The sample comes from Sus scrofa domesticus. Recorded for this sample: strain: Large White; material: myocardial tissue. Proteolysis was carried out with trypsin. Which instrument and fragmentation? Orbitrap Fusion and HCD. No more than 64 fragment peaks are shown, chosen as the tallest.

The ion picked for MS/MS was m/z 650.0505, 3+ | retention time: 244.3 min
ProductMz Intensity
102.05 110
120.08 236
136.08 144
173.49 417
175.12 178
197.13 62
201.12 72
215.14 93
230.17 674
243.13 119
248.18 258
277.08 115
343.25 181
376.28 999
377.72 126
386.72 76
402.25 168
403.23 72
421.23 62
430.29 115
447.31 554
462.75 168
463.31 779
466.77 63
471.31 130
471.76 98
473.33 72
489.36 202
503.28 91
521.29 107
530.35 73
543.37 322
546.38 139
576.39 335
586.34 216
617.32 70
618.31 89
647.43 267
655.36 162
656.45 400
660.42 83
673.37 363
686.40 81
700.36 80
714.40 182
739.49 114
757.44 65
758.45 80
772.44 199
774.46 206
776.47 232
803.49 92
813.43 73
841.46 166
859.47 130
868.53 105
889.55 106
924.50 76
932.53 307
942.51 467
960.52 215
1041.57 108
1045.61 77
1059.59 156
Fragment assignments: {"y1+": 376.28, "y2+": 463.31, "y3+": 576.39, "y4+": 647.43, "y5+": 776.47, "y6+": 889.55, "b1+": 343.25, "b2+": 471.31, "b3+": 586.34, "b4+": 673.37, "b5+": 772.44, "b6+": 859.47, "b7+": 960.52, "b8+": 1059.59, "b4-H2O+": 655.36, "b6-H2O+": 841.46, "b7-H2O+": 942.51, "b8-H2O+": 1041.57, "a7+": 932.53, "int. TV": 201.12, "int. IE-CO": 215.14, "int. IE": 243.13, "imm. E": 102.05, "cleaved tag": 230.17}
Candidate: [+229.1629]-IQDSVSTVIEALSK[+229.1629]
Match probability: 99%
Formula: C80[13C]8H152N18[15N]2O28; Theoretical neutral mass: 1947.1294 Da; Mass error: +0.1 ppm; Backbone bonds with an ion: 13 of 13; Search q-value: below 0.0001; Precursor neutral mass: 1947.130 Da; Order not shown by the fragments: none